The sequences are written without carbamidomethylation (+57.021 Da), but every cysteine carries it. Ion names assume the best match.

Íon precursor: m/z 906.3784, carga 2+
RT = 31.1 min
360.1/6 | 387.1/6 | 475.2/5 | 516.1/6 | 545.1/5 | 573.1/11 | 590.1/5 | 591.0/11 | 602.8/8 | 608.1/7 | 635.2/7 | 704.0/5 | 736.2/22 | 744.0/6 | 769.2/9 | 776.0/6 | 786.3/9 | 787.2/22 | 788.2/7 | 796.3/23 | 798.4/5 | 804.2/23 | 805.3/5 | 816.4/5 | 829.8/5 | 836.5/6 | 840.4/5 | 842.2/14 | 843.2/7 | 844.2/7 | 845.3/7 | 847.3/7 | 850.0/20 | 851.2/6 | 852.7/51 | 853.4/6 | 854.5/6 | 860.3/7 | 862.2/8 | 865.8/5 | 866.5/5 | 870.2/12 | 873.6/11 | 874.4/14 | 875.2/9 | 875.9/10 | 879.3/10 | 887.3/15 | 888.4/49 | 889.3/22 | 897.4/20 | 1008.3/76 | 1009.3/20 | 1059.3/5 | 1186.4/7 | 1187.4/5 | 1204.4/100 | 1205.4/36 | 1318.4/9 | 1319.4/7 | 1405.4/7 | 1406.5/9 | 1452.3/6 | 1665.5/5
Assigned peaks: {"y3 +NVK": 360.1, "y4 +D": 475.2, "y5 +C": 635.2, "y6 +T": 736.2, "y9 +TGN": 1008.3, "y11 +PV": 1204.4, "y11^2": 602.8, "y12 +N": 1318.4, "y15^2 +GES": 796.3, "b6": 608.1, "b8 +PV": 804.2, "b14": 1452.3, "b16 +NV": 1665.5, "y10-18^2": 545.1, "y11-18": 1186.4, "b6-18": 590.1, "b6-17": 591.0, "b8-18": 786.3, "b8-17": 787.2, "b9-18": 887.3, "b11-17": 1059.3, "prec-18^2": 897.4, "b8-17 isotope": 788.2, "b8 isotope": 805.3, "y9 isotope": 1009.3, "y11 isotope": 1205.4}
Matches:
* GM[Dioxidation]GESNPVTGNTCDNVK, 0.85
Chemical formula: C69H114N22O31S2; Bonds covered: 9 of 16; Organism: Escherichia coli; Observed mass: 1810.742 Da; Residues whose order the peaks leave open: G1-M2, G3-S5, P7-V8, T9-N11, N15-V16

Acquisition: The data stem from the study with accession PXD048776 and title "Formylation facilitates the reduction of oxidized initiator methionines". Sample: Escherichia coli. Digestion of the proteins employed trypsin. Peptides were fragmented with CID. MS2 resolution: low (0.5 m/z tolerance).